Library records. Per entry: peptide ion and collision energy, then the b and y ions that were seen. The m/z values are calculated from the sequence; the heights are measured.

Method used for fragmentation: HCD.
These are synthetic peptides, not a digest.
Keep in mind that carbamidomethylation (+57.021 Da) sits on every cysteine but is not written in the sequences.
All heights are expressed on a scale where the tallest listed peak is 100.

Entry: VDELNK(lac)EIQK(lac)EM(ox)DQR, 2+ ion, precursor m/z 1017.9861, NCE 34
(175.1190 100) <y1>
(215.1026 16) <b2>
(303.1775 60) <y2>
(344.1452 34) <b3>
(418.2045 13) <y3>
(771.3883 15) <b6>
(894.3986 38) <y6>
(1022.4572 38) <y7>
(1135.5413 39) <y8>
(1464.6998 13) <y10>

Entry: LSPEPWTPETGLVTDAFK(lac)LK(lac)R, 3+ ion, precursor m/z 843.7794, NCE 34
(175.1190 39) <y1>
(201.1234 10) <b2>
(298.1761 2) <b3>
(344.7213 3) <y4++>
(375.2350 28) <y2>
(418.2554 6) <y5++>
(427.2187 5) <b4>
(453.7740 2) <y6++>
(488.3191 41) <y3>
(511.2875 1) <y7++>
(524.2715 1) <b5>
(561.8113 1) <y8++>
(611.3455 1) <y9++>
(688.4352 46) <y4>
(710.3508 5) <b6>
(811.3985 16) <b7>
(835.5036 54) <y5>
(859.9698 3) <y14++>
(906.5407 56) <y6>
(1003.5333 2) <y16++>
(1021.5677 50) <y7>
(1037.4939 1) <b9>
(1122.6154 100) <y8>
(1195.5630 15) <b11>
(1208.6234 1) <y20++>
(1221.6837 31) <y9>
(1308.6471 8) <b12>
(1334.7678 4) <y10>
(1391.7893 7) <y11>
(1407.7155 2) <b13>
(1492.8369 6) <y12>
(1621.8795 1) <y13>
(1718.9324 5) <y14>
(1819.9800 1) <y15>

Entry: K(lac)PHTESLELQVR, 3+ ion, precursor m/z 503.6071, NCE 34
(175.1190 35) <y1>
(201.6266 1) <y3++>
(218.1212 1) <b3++>
(258.1686 4) <y4++>
(268.6450 2) <b4++>
(274.1874 20) <y2>
(298.1761 5) <b2>
(333.1663 7) <b5++>
(376.6823 15) <b6++>
(402.2459 51) <y3>
(433.2243 2) <b7++>
(435.2350 12) <b3>
(515.3300 100) <y4>
(536.2827 5) <b4>
(644.3726 94) <y5>
(665.3253 12) <b5>
(752.3574 40) <b6>
(757.4567 10) <y6>
(844.4887 10) <y7>
(865.4414 15) <b7>
(973.5313 2) <y8>
(994.4840 15) <b8>
(1074.5790 4) <y9>
(1107.5681 2) <b9>

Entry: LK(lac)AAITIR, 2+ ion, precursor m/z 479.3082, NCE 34
(175.1190 16) <y1>
(288.2030 3) <y2>
(314.2074 14) <b2>
(385.2445 7) <b3>
(389.2507 6) <y3>
(422.7662 3) <y7++>
(456.2816 2) <b4>
(502.3347 7) <y4>
(573.3719 24) <y5>
(644.4090 100) <y6>
(844.5251 22) <y7>